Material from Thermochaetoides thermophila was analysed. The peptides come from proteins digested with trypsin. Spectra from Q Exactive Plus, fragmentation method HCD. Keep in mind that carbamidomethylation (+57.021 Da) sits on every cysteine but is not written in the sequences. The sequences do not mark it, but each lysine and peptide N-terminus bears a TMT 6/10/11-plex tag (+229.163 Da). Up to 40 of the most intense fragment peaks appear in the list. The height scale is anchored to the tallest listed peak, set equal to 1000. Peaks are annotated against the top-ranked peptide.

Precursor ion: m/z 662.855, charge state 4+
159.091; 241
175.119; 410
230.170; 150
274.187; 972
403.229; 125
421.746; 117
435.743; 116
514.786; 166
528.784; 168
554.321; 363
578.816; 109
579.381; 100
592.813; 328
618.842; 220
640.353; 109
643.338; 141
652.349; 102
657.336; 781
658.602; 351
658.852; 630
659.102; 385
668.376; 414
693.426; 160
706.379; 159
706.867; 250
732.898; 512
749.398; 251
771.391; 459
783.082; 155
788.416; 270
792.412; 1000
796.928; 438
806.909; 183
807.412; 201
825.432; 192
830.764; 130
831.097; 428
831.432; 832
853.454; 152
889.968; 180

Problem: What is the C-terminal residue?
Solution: R (arginine).

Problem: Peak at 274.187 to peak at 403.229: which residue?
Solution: The spacing of 129.042 matches glutamate (E), whose residue mass is 129.043.

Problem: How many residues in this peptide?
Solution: 17 residues long.

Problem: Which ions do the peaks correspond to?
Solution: 159.091 imm W; 175.119 y1; 230.170 whole tag; 274.187 y2; 403.229 y3; 435.743 b5^2; 528.784 b6^2; 554.321 y7^2; 579.381 b3-NH3; 592.813 b7^2; 618.842 y8^2; 657.336 b8^2; 658.602 parent-NH3^4; 658.852 parent-NH3^4+i; 659.102 parent-NH3^4+2i; 668.376 y9^2; 693.426 b4-NH3; 706.379 b13^3; 706.867 b9^2; 732.898 y10^2; 749.398 b14^3; 771.391 b10^2; 788.416 y11-NH3^2; 792.412 b15^3; 796.928 y11^2; 806.909 b11^2; 807.412 b11^2+i; 825.432 b16^3; 853.454 b5-NH3; 889.968 y12^2

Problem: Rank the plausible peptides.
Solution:
- RPLNCWQEVEAFKEEVR [near certain]

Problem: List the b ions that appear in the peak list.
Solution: b5, b6, b7, b8, b9, b10, b11, b13, b14, b15 and b16.

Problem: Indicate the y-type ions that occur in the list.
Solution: y1, y2, y3, y7, y8, y9, y10, y11 and y12.

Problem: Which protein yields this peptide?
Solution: MICOS complex subunit mic19 (CTHT_0012250, G0S140, Chaetomium thermophilum), residues 139 to 155.